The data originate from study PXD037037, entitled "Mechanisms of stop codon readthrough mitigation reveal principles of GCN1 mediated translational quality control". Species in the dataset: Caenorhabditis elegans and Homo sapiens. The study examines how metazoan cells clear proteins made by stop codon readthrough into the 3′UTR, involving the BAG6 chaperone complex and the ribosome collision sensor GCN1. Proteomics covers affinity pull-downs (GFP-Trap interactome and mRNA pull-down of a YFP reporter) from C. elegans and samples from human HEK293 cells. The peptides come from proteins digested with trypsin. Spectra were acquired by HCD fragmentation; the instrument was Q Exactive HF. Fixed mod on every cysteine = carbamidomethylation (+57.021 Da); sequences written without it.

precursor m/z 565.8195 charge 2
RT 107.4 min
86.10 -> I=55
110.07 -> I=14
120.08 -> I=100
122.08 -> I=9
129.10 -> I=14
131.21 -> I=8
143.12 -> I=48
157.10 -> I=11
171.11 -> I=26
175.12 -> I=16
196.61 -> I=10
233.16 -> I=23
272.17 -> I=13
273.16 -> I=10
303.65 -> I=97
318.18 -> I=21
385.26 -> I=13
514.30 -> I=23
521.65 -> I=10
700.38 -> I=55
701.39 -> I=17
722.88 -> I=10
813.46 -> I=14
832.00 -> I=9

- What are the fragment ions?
  y1 at 175.12, y2 at 272.17, y3 at 385.26, y4 at 514.30, y5 at 700.38, y6 at 813.46, b2 at 171.11, b3 at 318.18, a2 at 143.12, imm. L/I at 86.10, imm. F at 120.08

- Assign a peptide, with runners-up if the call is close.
  GIFLWEIPR [secure, 99%]